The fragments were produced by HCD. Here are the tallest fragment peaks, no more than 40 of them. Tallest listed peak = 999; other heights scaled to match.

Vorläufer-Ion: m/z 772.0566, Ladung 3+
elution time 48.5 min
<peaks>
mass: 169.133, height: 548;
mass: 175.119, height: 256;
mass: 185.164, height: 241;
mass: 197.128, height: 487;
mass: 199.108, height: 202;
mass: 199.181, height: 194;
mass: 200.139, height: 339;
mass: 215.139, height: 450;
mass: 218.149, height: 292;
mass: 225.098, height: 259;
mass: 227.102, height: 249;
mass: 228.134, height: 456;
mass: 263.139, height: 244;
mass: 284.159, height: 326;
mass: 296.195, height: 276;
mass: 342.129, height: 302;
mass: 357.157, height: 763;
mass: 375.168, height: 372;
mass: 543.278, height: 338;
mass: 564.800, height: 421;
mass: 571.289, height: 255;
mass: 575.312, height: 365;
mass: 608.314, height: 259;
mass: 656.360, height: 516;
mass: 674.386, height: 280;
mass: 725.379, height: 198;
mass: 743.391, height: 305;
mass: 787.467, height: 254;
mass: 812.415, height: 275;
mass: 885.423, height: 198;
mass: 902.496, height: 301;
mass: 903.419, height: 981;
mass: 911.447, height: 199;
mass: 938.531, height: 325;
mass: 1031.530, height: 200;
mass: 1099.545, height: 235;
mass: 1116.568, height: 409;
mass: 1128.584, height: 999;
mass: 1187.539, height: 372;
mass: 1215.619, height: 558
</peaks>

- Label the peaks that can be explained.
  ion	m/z
y2+ +AK	218.149
y5+ +NKD	575.312
y6+ +V	674.386
y7+ +I	787.467
y8+ +D	902.496
y9+ +E	1031.530
y10+ +P	1128.584
y10++	564.800
y11+ +S	1215.619
y11++	608.314
b5+	543.278
b6+ +L	656.360
b7+ +S	743.391
b8+ +C[+57.0215]	903.419
b10+ +PV	1099.545
y2-H2O+	200.139
b2-NH3+	227.102
b5-H2O++	263.139
b7-H2O+	725.379
b8-H2O+	885.423
internal PV-CO	169.133
internal PV	197.128
internal PVS	284.159
internal PED	342.129
internal C[+57.0215]PV	357.157

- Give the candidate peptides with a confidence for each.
  KDEGLLSC[+57.0215]PVSPEDIVNKDAK (firm, 99%)